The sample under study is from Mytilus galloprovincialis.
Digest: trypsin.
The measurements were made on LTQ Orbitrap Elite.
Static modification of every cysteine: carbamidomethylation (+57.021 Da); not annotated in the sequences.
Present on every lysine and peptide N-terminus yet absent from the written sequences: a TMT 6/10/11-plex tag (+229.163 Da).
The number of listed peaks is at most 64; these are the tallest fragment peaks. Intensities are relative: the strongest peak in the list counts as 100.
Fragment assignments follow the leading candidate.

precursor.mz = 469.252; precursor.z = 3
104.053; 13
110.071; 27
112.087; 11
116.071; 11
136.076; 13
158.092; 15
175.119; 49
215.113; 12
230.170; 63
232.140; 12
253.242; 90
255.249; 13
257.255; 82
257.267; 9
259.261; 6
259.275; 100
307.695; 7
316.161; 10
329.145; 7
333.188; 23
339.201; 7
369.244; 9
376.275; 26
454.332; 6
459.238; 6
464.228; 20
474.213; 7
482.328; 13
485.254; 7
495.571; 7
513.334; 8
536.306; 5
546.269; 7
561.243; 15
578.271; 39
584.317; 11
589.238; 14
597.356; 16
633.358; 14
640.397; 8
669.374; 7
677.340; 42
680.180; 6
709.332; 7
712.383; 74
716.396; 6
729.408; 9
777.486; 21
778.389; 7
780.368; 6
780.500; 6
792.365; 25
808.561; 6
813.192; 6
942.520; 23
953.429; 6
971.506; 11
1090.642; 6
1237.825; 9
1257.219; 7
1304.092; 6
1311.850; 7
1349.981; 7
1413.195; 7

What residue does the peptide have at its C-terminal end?
The residue is arginine (R).

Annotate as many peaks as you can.
175.119 y(1), 232.140 y(2), 333.188 y(3), 464.228 y(4), 578.271 y(5), 677.340 y(6), 792.365 y(7), 307.695 b(3)++, 729.408 b(4), 942.520 b(6), 158.092 y(1)-NH3, 215.113 y(2)-NH3, 316.161 y(3)-NH3, 561.243 y(5)-NH3, 482.328 b(2)-NH3, 597.356 b(3)-NH3, 712.383 b(4)-NH3, 329.145 internal DVN, 104.053 immonium M, 112.087 immonium R-NH3, 230.170 intact tag

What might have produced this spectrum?
  RIDDVNMTGR [99%]